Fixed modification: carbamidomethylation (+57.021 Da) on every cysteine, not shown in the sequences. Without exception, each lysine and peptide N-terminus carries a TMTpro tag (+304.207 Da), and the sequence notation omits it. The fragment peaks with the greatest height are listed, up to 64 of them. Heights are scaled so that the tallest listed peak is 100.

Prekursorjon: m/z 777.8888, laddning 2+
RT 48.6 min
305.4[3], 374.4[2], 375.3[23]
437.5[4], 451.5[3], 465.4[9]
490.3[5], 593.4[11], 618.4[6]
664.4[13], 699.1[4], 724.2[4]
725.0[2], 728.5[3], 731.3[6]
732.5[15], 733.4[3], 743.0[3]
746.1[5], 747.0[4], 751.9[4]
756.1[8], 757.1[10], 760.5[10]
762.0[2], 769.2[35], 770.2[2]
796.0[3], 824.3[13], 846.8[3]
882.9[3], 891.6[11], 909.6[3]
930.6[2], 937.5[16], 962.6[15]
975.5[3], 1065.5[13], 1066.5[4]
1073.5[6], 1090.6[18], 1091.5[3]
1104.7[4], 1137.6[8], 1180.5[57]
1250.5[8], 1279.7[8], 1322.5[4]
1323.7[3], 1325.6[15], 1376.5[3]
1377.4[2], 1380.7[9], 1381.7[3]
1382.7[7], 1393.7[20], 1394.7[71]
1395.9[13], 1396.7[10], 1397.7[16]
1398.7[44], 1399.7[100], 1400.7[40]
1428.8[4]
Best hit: CQACLQDVTR
Est. probability: 99%
Next best: -
Mods: only the fixed ones
Formula: C56[13C]7H108N18[15N]2O21S2
Theoretical neutral mass: 1553.7615 Da
Precursor mass error: +1.0 ppm
Backbone bonds with an ion: 9 of 9
From protein: Tumor necrosis factor alpha-induced protein 3 (Tnfaip3, Q60769)
Residues: 506-515
Residues whose order the peaks leave open: none
What each peak is:
305.4[3] ?, 374.4[2] ?, 375.3[23] y3
437.5[4] ?, 451.5[3] ?, 465.4[9] b1
490.3[5] y4, 593.4[11] b2, 618.4[6] y5
664.4[13] b3, 699.1[4] ?, 724.2[4] ?
725.0[2] ?, 728.5[3] ?, 731.3[6] ?
732.5[15] ?, 733.4[3] ?, 743.0[3] ?
746.1[5] ?, 747.0[4] ?, 751.9[4] ?
756.1[8] ?, 757.1[10] ?, 760.5[10] ?
762.0[2] ?, 769.2[35] prec-H2O²⁺, 770.2[2] ?
796.0[3] ?, 824.3[13] b4, 846.8[3] ?
882.9[3] ?, 891.6[11] y7, 909.6[3] ?
930.6[2] ?, 937.5[16] b5, 962.6[15] y8
975.5[3] ?, 1065.5[13] b6, 1066.5[4] b6 13C
1073.5[6] y9-NH3, 1090.6[18] y9, 1091.5[3] y9 13C
1104.7[4] ?, 1137.6[8] ?, 1180.5[57] b7
1250.5[8] ?, 1279.7[8] b8, 1322.5[4] ?
1323.7[3] ?, 1325.6[15] ?, 1376.5[3] ?
1377.4[2] ?, 1380.7[9] b9, 1381.7[3] b9 13C
1382.7[7] ?, 1393.7[20] ?, 1394.7[71] ?
1395.9[13] ?, 1396.7[10] ?, 1397.7[16] ?
1398.7[44] ?, 1399.7[100] ?, 1400.7[40] ?
1428.8[4] ?

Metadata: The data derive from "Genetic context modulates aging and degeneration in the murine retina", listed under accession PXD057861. Species of origin: Mus musculus. Proteomics part of a multi-omics study of retinal aging across nine genetically diverse mouse strains (C57BL/6J, 129S1/SvImJ, NZO/HlLtJ, WSB/EiJ, CAST/EiJ, PWK/PhJ, NOD/ShiLtJ, A/J, BALB/cJ) at 4, 12 and 18+ months in both sexes. Retinal samples were randomized into TMTpro 16-plex multiplexes with a pooled carrier channel, so each run mixes strains and ages. Conditions of this sample: material: retina; mixed conditions: nine mouse strains at 4, 12 and 18 months, both sexes, plus pooled carrier channel. Proteins were digested with trypsin. Spectra were recorded on Orbitrap Eclipse using CID fragmentation. Fragment masses are of low resolution, good to about 0.5 m/z.